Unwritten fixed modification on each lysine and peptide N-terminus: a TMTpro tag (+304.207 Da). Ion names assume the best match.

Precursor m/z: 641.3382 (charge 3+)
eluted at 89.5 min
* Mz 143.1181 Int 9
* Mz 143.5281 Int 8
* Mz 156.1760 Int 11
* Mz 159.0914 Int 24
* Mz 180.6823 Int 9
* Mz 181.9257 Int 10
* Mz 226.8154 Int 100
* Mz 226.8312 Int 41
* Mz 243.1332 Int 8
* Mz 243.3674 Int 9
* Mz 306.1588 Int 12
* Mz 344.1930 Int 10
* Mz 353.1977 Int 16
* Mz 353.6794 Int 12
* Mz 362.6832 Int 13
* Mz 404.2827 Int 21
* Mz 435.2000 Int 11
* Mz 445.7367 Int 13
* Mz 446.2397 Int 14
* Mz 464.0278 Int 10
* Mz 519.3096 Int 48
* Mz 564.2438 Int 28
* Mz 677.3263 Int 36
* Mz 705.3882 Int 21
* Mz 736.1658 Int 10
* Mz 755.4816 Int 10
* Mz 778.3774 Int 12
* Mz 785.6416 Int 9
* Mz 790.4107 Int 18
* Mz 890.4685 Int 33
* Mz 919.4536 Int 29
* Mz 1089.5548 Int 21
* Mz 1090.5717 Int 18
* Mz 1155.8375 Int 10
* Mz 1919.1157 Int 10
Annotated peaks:
159.0914 imm. W
243.1332 internal LE
306.1588 y2
404.2827 b1
435.2000 y3
519.3096 b2
564.2438 y4
677.3263 y5
705.3882 b3
790.4107 y6
890.4685 b5
919.4536 y7
1089.5548 y9
Peptide call: VDWQGLEIIEEMR [almost certain]
Molecular formula: C79[13C]7H137N19[15N]2O26S | Theoretical neutral mass: 1920.9940 Da | Mass error: -0.6 ppm | Neutral mass: 1920.993 Da | Order not shown by the fragments: M12-R13

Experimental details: Protease for the digest: trypsin. For these measurements the instrument was Orbitrap Fusion Lumos.